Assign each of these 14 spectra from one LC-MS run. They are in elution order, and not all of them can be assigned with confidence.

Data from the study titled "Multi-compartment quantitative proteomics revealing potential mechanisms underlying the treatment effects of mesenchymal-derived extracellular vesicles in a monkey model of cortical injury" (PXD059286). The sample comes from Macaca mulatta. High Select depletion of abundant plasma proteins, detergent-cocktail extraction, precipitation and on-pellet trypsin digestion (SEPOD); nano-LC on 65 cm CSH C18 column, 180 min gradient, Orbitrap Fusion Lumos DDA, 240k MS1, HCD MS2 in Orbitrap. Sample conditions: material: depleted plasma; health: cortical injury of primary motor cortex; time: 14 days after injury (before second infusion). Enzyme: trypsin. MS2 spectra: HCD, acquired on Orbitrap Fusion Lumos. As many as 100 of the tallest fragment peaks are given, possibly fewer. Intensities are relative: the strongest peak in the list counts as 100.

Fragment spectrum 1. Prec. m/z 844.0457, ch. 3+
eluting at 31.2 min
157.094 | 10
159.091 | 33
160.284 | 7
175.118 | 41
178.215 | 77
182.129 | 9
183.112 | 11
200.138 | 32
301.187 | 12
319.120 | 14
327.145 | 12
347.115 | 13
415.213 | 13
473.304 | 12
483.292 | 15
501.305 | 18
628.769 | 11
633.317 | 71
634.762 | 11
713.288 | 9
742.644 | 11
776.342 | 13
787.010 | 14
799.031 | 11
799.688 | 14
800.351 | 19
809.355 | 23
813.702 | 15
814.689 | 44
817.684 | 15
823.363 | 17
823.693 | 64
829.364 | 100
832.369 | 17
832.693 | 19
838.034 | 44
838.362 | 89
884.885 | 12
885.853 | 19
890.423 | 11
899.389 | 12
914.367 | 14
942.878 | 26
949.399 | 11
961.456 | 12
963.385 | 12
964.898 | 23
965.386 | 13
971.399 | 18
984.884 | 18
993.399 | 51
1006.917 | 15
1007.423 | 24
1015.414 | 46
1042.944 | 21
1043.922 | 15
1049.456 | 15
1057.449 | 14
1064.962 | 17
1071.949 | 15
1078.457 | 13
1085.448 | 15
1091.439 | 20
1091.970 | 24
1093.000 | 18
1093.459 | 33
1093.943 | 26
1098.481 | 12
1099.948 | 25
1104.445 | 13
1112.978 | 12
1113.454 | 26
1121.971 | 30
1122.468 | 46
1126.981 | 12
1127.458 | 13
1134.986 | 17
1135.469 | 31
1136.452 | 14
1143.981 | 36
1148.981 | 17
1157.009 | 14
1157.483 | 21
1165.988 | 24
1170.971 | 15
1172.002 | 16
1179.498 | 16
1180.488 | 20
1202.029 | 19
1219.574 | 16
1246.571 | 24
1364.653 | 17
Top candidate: KATTVTGTPC(+57.02)QEWAAQEPHSHR with a calcium ion in place of two protons (+37.947 Da) (unlocalised) (90%)
Organism: Macaca mulatta
Assigned peaks:
159.091 → immonium W
175.118 → y1
182.129 → b2-H2O
183.112 → b2-NH3
200.138 → b2
301.187 → b3
473.304 → a5
483.292 → b5-H2O
501.305 → b5
633.317 → y5
776.342 → b14-H2O(2+)
838.034 → precursor-H2O(3+)
838.362 → precursor-NH3(3+)
884.885 → b16(2+)
885.853 → y14(2+)
890.423 → y7
949.399 → b17(2+)
961.456 → y8
964.898 → y16(2+)
1006.917 → y17-NH3(2+)
1007.423 → y17-NH3(2+)+i
1015.414 → y17(2+)
1057.449 → b19-H2O(2+)
1064.962 → y18(2+)
1157.009 → y20-H2O(2+)
1157.483 → y20-NH3(2+)
1165.988 → y20(2+)

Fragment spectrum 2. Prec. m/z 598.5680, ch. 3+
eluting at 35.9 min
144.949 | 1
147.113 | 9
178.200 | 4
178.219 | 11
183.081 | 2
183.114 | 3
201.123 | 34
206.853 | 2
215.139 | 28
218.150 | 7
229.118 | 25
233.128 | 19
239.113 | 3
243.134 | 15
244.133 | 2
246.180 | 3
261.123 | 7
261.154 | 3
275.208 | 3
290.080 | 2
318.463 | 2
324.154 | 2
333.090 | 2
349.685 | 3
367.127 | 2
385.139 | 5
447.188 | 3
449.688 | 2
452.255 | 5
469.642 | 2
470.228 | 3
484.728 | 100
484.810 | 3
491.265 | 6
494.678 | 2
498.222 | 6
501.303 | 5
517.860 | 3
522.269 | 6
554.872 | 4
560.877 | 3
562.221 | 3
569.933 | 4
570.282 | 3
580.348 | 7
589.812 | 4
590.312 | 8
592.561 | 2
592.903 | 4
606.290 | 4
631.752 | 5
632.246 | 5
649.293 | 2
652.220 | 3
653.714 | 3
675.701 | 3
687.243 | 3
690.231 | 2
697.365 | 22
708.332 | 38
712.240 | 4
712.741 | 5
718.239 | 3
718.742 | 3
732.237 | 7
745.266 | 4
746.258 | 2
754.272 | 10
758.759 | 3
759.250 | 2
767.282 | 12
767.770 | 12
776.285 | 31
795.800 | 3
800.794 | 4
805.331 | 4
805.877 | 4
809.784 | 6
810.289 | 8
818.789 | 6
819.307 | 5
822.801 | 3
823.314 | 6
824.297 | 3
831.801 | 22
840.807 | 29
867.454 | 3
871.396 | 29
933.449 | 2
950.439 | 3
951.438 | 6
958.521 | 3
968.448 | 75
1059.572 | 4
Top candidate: IEC(+57.02)ESAETTEDC(+57.02)IAK + a calcium ion in place of two protons (+37.947 Da) (site open) (90%)
Assigned peaks:
147.113 → y1
201.123 → y2-NH3
215.139 → a2
218.150 → y2
243.134 → b2
491.265 → y4
517.860 → y13(3+)
560.877 → y14(3+)
592.561 → precursor-H2O(3+)
606.290 → y5
631.752 → y11(2+)
767.282 → y13-H2O(2+)
767.770 → y13-NH3(2+)
776.285 → y13(2+)
831.801 → y14-H2O(2+)
840.807 → y14(2+)

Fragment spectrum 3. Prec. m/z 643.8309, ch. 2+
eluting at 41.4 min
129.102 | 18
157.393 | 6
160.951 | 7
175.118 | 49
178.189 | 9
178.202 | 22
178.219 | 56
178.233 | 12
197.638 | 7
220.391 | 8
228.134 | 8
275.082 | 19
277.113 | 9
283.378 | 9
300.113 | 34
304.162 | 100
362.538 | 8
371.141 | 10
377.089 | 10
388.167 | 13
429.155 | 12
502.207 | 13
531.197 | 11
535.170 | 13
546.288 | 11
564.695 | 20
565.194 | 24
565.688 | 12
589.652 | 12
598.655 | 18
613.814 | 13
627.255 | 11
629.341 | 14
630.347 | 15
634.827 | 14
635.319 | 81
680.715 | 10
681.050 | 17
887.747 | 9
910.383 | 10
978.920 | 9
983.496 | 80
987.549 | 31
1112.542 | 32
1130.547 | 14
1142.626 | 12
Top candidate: C(+39.99)REALKLEER (40%)
Assigned peaks:
175.118 → y1
300.113 → b2
304.162 → y2
429.155 → b3
546.288 → y4
634.827 → precursor-H2O(2+)
635.319 → precursor-NH3(2+)
983.496 → b8
987.549 → y8
1112.542 → b9

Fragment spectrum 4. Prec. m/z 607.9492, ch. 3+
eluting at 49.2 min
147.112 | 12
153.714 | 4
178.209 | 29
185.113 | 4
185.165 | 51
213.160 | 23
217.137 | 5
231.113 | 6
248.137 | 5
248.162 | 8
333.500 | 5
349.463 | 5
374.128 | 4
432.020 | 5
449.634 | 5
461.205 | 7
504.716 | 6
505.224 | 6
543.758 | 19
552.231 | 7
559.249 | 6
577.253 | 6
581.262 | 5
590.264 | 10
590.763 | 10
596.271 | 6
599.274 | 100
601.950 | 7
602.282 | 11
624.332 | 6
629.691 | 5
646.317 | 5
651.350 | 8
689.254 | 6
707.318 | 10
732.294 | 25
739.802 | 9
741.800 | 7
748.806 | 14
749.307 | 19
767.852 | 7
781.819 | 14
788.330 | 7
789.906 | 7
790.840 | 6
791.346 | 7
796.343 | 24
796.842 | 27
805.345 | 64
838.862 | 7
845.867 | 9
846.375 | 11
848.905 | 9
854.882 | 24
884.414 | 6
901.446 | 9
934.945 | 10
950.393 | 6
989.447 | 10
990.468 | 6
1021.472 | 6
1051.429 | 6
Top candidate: IVLGQEQDSYGGKFDK, carrying a calcium ion in place of two protons (+37.947 Da) at an undetermined site (40%)
Assigned peaks:
147.112 → y1
185.165 → a2
213.160 → b2
601.950 → precursor-H2O(3+)
602.282 → precursor-NH3(3+)
651.350 → y6
707.318 → b13(2+)
739.802 → y13-H2O(2+)
748.806 → y13(2+)
749.307 → y13(2+)+i
796.343 → y14-H2O(2+)
796.842 → y14-NH3(2+)
805.345 → y14(2+)
845.867 → y15-H2O(2+)
846.375 → y15-NH3(2+)
854.882 → y15(2+)
884.414 → y8-NH3
901.446 → y8

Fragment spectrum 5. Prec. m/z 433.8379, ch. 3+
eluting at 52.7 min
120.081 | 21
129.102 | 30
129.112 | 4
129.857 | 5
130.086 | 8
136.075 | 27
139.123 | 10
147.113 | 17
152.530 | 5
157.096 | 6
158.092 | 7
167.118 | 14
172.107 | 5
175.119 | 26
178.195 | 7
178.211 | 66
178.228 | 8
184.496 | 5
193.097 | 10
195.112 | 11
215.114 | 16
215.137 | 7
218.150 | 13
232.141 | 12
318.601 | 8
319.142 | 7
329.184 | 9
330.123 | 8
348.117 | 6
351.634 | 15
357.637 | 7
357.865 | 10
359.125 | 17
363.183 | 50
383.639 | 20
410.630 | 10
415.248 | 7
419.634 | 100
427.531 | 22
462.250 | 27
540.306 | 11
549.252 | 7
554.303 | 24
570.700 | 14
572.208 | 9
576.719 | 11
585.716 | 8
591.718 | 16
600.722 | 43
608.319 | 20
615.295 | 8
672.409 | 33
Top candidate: VGYYDSDVMGR + a calcium ion in place of two protons (+37.947 Da) (site open) (90%)
Assigned peaks:
129.102 → a2
136.075 → immonium Y
157.096 → b2
158.092 → y1-NH3
175.119 → y1
215.114 → y2-NH3
232.141 → y2
351.634 → y6(2+)
363.183 → y3
462.250 → y4
572.208 → y9(2+)
591.718 → y10-H2O(2+)
600.722 → y10(2+)

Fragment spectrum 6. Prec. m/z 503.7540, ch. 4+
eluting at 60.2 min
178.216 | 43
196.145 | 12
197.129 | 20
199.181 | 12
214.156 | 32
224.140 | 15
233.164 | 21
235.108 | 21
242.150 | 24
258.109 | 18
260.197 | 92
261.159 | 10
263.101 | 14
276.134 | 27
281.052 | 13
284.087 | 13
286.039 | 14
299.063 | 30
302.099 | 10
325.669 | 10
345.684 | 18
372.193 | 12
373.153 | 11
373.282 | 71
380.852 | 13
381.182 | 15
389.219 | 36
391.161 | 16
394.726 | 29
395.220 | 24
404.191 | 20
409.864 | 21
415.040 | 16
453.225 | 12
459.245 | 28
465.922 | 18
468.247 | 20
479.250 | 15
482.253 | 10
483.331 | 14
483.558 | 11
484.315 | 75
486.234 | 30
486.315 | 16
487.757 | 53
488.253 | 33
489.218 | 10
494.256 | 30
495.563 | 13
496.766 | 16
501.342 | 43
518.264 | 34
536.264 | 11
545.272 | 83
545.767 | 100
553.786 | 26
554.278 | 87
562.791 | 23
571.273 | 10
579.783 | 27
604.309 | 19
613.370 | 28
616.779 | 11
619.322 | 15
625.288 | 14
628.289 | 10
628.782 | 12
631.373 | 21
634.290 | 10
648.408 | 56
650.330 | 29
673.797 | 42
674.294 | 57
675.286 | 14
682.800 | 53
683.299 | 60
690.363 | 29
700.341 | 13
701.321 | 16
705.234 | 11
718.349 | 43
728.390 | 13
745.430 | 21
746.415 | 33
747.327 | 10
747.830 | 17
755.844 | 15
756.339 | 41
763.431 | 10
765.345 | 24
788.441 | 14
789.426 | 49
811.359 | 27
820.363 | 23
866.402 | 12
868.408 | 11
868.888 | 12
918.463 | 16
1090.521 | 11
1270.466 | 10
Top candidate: unknown

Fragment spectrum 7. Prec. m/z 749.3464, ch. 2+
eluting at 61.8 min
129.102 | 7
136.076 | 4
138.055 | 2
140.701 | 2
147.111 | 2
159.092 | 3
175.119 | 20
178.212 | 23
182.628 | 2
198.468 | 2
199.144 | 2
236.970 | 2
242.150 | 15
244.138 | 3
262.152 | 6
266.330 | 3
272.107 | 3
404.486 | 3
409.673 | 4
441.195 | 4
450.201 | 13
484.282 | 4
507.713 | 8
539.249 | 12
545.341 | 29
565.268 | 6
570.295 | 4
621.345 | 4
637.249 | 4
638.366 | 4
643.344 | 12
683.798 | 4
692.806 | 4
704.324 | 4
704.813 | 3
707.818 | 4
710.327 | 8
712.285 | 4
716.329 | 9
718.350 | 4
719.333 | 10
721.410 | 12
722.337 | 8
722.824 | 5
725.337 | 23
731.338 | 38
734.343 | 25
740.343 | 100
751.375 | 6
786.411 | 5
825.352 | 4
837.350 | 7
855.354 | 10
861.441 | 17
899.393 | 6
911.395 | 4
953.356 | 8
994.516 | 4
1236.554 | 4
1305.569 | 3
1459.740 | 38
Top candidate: IQIEDGSGDAVLSR plus a calcium ion in place of two protons (+37.947 Da), site not determined (90%)
Assigned peaks:
175.119 → y1
242.150 → b2
244.138 → y2-H2O
262.152 → y2
484.282 → b4
507.713 → y10(2+)
545.341 → y5
637.249 → b5
643.344 → y6-NH3
683.798 → y13-H2O(2+)
692.806 → y13(2+)
740.343 → precursor-H2O(2+)
786.411 → y8-H2O
861.441 → y9
953.356 → b9
1236.554 → b12
1305.569 → b13-H2O

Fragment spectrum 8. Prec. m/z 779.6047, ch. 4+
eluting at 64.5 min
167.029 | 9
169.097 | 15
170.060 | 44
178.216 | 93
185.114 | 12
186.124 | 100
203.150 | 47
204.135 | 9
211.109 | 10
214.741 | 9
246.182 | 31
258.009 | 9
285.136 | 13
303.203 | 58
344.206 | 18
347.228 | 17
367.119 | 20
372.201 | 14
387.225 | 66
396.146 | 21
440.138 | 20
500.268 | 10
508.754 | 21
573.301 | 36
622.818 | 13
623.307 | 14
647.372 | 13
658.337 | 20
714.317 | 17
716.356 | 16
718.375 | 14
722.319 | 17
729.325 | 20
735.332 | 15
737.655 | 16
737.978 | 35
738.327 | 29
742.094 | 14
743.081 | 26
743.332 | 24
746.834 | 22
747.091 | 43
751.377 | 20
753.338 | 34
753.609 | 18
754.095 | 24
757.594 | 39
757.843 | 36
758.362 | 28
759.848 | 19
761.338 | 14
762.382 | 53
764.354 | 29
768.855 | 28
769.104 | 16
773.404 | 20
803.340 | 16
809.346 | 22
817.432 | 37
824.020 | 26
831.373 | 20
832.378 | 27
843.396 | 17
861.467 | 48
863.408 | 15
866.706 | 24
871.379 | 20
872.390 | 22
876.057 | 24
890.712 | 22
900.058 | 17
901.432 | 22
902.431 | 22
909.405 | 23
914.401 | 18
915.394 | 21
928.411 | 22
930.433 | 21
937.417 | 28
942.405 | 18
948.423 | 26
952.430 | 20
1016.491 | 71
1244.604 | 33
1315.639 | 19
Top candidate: GKWERPFDVEATKEEDFHVDQATTVK, carrying an iron(III) ion in place of three protons (+52.911 Da) at an undetermined site (40%)
Assigned peaks:
169.097 → b2-NH3
186.124 → b2
246.182 → y2
344.206 → a3
347.228 → y3
372.201 → b3
508.754 → b8(2+)
573.301 → y10(2+)
647.372 → y6
861.467 → y8
872.390 → y22(3+)
915.394 → y23(3+)
1016.491 → b8
1244.604 → b10
1315.639 → b11

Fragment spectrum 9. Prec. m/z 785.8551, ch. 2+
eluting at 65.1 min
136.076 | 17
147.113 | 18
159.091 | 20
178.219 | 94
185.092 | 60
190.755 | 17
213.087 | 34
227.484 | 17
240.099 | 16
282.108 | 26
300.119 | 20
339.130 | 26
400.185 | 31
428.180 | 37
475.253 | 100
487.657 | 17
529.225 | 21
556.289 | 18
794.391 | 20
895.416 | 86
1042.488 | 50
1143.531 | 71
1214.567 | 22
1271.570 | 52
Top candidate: DPSGATFTW(+31.99)TPSSGK (85%)
Calculated mass: 1569.6947 Da; Precursor mass error: +0.6 ppm
Assigned peaks:
147.113 → y1
159.091 → immonium W
185.092 → a2
213.087 → b2
282.108 → b3-H2O
300.119 → b3
339.130 → b4-H2O
400.185 → a5
428.180 → b5
475.253 → y5
529.225 → b6
895.416 → y8
1042.488 → y9
1143.531 → y10
1214.567 → y11

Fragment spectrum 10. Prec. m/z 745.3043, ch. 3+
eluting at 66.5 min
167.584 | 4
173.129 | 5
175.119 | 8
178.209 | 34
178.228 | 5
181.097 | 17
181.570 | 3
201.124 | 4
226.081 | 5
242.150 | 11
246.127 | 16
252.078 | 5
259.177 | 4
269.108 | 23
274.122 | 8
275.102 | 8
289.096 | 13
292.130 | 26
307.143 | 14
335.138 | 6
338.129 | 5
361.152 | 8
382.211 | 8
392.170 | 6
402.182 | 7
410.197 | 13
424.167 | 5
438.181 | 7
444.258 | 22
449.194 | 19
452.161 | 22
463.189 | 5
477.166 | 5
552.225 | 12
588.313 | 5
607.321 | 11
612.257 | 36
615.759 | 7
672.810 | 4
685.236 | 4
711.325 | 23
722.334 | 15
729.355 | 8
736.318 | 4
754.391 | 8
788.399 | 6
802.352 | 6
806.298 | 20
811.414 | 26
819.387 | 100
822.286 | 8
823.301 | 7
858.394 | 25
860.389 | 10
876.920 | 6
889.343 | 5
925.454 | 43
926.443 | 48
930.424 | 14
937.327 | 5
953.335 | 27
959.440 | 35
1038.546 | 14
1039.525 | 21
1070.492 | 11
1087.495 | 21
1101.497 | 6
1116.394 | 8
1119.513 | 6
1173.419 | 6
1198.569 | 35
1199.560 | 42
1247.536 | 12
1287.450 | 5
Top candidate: MHSMN(+0.98)GFM(+15.99)YGNQPGLNMC(+57.02)K (75%) / MHSM(+15.99)N(+0.98)GFMYGNQPGLNMC(+57.02)K (15%)
Same sequence; the site is what is uncertain.
Assigned peaks for the leading candidate:
269.108 → b2
307.143 → y2
335.138 → int. YGN
338.129 → b3-H2O
382.211 → int. PGLN
410.197 → y7(2+)
438.181 → y3
477.166 → b8(2+)
552.225 → y4
722.334 → y6
802.352 → y7-NH3
806.298 → b7
819.387 → y7
930.424 → y8-NH3
953.335 → b8
1116.394 → b9
1173.419 → b10
1287.450 → b11

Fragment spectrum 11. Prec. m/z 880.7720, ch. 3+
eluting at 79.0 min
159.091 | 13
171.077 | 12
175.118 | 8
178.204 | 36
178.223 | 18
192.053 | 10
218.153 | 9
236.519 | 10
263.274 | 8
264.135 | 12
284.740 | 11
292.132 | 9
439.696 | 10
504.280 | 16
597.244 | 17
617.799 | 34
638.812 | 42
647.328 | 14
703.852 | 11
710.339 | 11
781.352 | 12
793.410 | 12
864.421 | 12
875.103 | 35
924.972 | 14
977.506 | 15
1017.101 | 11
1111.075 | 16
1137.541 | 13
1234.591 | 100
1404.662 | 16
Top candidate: QYQGHLAVTTHGLPC(+57.02)LAW(+31.99)ASAQAK (40%)
Assigned peaks:
159.091 → immonium W
218.153 → y2
264.135 → a2
292.132 → b2
504.280 → y5
597.244 → b5-NH3
617.799 → y11(2+)
638.812 → b12-NH3(2+)
647.328 → b12(2+)
703.852 → b13(2+)
710.339 → b6-NH3
781.352 → b7-NH3
864.421 → y8
875.103 → precursor-NH3(3+)
977.506 → y9
1111.075 → y21(2+)
1137.541 → y10
1234.591 → y11

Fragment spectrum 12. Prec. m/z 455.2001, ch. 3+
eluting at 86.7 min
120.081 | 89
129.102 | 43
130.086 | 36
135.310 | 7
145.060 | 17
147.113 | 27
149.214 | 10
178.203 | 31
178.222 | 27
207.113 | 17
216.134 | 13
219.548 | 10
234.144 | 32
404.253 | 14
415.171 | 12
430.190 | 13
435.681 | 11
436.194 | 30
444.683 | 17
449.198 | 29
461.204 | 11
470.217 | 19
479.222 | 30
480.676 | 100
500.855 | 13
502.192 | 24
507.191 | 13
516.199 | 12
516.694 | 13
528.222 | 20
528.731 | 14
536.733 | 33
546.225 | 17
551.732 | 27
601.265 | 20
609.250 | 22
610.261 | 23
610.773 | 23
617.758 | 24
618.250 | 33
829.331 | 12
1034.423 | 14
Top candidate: GSFDFPVGDAVSK and a calcium ion in place of two protons (+37.947 Da), position not fixed by the fragments (90%)
Assigned peaks:
120.081 → immonium F
129.102 → y1-H2O
130.086 → y1-NH3
145.060 → b2
147.113 → y1
216.134 → y2-H2O
234.144 → y2
404.253 → y4
436.194 → y12(3+)
449.198 → precursor-H2O(3+)
470.217 → y9-H2O(2+)
479.222 → y9(2+)
528.222 → y10-NH3(2+)
536.733 → y10(2+)
601.265 → y11-H2O(2+)
610.261 → y11(2+)

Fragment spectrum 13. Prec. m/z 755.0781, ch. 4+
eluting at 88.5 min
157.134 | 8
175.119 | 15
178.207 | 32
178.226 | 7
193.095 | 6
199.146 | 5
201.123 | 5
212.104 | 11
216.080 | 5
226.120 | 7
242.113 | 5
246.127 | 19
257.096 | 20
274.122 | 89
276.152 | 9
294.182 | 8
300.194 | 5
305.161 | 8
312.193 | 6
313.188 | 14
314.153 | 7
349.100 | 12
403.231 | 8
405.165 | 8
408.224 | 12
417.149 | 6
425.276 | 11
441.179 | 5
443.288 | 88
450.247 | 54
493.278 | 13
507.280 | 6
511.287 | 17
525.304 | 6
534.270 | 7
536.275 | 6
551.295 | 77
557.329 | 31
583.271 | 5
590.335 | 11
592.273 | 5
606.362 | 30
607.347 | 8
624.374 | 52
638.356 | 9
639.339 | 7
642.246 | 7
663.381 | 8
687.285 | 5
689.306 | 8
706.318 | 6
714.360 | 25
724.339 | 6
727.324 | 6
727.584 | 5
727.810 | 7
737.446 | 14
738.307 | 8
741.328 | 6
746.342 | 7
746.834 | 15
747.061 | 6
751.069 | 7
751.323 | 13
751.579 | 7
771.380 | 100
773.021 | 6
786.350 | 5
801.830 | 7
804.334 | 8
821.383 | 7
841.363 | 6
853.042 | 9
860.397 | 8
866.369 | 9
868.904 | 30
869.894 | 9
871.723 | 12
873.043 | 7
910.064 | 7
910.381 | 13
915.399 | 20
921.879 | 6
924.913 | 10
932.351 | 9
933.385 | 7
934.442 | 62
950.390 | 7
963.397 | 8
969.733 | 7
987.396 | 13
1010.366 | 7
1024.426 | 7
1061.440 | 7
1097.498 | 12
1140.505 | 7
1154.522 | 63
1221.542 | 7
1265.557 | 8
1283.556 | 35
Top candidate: LC(+57.02)MGPSPNLC(+57.02)EPNNKEGYYGYTGAFR, carrying a sodium ion in place of a proton (+21.982 Da) at an undetermined site (90%)
Assigned peaks:
175.119 → y1
212.104 → int. PN
242.113 → int. GPS
246.127 → a2
274.122 → b2
276.152 → y5(2+)
305.161 → y2-NH3
349.100 → int. C(+57.02)MG
405.165 → b3
441.179 → int. GYYG
450.247 → y4
534.270 → y5-NH3
551.295 → y5
714.360 → y6
771.380 → y7
860.397 → y15-NH3(2+)
868.904 → y15(2+)
871.723 → y23(3+)
915.399 → y24(3+)
934.442 → y8
1024.426 → y17(2+)
1097.498 → y9
1154.522 → y10
1221.542 → y21-NH3(2+)
1265.557 → y11-H2O
1283.556 → y11

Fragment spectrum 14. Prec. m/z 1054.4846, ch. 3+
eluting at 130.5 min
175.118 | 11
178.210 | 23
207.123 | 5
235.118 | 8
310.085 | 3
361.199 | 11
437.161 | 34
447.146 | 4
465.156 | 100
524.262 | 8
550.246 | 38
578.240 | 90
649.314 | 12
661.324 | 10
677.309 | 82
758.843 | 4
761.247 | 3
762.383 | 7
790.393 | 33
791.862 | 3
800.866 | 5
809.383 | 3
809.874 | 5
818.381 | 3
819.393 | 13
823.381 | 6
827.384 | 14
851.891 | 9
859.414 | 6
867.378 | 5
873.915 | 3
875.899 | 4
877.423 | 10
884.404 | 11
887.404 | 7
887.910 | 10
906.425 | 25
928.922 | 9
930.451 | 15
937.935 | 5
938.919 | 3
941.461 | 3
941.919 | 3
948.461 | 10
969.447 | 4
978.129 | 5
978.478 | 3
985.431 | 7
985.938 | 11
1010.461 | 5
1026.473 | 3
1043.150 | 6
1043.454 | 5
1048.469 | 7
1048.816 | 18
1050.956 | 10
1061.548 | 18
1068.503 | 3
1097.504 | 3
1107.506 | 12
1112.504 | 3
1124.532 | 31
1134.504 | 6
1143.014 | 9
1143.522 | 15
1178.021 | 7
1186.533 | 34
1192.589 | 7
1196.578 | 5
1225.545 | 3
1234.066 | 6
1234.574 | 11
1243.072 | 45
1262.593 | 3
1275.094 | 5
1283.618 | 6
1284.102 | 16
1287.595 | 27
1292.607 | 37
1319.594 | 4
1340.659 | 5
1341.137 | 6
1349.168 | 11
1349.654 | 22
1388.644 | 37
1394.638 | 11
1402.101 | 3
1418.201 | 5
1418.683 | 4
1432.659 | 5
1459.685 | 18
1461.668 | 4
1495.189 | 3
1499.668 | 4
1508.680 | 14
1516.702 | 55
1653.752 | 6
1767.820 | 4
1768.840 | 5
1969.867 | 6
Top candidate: C(+39.99)SPHLVLSALMSDNHGATYAFSGTHYWR (70%)
Assigned peaks:
175.118 → y1
207.123 → int. PH-CO
235.118 → int. PH
310.085 → b3-H2O
361.199 → y2
437.161 → a4
447.146 → b4-H2O
465.156 → b4
524.262 → y3
550.246 → a5
578.240 → b5
649.314 → a6
661.324 → y4
677.309 → b6
790.393 → b7
818.381 → y14-H2O(2+)
819.393 → y6
823.381 → b15(2+)
827.384 → y14(2+)
851.891 → b16(2+)
859.414 → b8-H2O
875.899 → y15-NH3(2+)
877.423 → b8
884.404 → y15(2+)
887.404 → b17(2+)
887.910 → b17(2+)+i
906.425 → y7
928.922 → b18-H2O(2+)
930.451 → b9-H2O
937.935 → b18(2+)
941.919 → y16(2+)
948.461 → b9
985.431 → y17(2+)
985.938 → y17(2+)+i
1010.461 → b19-H2O(2+)
1048.469 → precursor-H2O(3+)
1048.816 → precursor-NH3(3+)
1050.956 → y18(2+)
1061.548 → b10
1107.506 → y19(2+)
1124.532 → y9
1134.504 → y20-NH3(2+)
1143.014 → y20(2+)
1143.522 → y20(2+)+i
1178.021 → y21-NH3(2+)
1186.533 → y21(2+)
1192.589 → b11
1234.066 → y22-H2O(2+)
1234.574 → y22-NH3(2+)
1243.072 → y22(2+)
1283.618 → y23-H2O(2+)
1284.102 → y23-NH3(2+)
1287.595 → y10
1292.607 → y23(2+)
1319.594 → b25(2+)
1349.168 → y24(2+)
1388.644 → y11
1394.638 → b13
1459.685 → y12
1499.668 → y13-NH3
1508.680 → b14
1516.702 → y13
1653.752 → y14
1767.820 → y15
1969.867 → y17